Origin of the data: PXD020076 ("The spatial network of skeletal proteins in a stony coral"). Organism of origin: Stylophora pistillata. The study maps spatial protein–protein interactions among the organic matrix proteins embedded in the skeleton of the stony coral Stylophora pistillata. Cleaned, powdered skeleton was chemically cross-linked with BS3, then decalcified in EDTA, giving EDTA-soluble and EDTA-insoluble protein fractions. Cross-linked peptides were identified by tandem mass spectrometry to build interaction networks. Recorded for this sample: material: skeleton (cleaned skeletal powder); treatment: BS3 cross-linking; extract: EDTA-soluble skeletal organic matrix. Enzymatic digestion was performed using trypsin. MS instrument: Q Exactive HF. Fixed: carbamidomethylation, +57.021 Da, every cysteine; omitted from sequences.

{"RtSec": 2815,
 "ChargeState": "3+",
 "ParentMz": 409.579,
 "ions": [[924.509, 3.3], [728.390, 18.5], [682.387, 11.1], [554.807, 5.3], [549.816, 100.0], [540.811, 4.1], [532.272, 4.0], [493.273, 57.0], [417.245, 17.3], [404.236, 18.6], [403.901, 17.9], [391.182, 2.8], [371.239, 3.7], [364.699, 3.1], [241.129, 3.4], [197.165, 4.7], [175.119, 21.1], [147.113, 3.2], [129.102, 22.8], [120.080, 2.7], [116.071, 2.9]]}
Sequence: KLTRPVDLER [0.99]
Modifications: none | Cleavages seen: 6 of 9 | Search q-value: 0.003 | Organism: Stylophora pistillata
Assignments: 175.119 y1, 364.699 y6++, 371.239 int(LTR), 403.901 parent-NH3+++, 404.236 parent-NH3+++ M+1, 417.245 y3, 493.273 y8++, 532.272 y4, 540.811 y9-H2O++, 549.816 y9++, 728.390 y6